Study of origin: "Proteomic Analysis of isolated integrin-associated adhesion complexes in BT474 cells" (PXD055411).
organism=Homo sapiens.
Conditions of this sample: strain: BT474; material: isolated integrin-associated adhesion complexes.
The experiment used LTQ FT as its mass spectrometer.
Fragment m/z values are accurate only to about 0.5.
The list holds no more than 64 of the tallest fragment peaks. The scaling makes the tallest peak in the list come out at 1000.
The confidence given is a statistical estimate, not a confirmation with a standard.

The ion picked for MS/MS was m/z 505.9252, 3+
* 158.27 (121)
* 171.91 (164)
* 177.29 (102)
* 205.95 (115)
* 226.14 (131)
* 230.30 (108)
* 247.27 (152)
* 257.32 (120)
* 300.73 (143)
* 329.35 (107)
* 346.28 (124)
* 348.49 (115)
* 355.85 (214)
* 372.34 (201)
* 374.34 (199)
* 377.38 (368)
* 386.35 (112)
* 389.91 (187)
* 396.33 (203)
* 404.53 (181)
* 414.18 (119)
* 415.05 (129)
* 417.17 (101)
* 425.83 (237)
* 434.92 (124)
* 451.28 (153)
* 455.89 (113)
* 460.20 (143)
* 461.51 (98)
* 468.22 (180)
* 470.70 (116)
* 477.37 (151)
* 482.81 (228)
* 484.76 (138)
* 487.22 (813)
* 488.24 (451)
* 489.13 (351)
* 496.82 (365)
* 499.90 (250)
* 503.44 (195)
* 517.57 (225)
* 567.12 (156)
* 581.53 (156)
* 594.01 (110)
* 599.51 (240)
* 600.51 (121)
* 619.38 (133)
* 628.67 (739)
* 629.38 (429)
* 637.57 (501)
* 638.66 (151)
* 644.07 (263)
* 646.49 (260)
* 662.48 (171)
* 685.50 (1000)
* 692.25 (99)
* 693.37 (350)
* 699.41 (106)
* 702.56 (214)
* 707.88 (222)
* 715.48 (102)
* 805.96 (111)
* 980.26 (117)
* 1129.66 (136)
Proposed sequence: GGLGGKMNSGP[Oxidation]P[Oxidation]GLGGK (unlikely); GGLGGKM[Oxidation]NSGPP[Oxidation]GLGGK (unlikely); GGLGGKM[Oxidation]NSGP[Oxidation]PGLGGK (unlikely); LC[Carbamidomethyl]LEERDWLPGK (unlikely)
Measured neutral mass: 1514.754 Da
Peak labels under the best match: [(329.35, "y7^2+"), (374.34, "y4"), (468.22, "y15^3+"), (487.22, "b11^2+ or y16^3+"), (628.67, "b14^2+"), (685.50, "b16^2+"), (715.48, "b8")]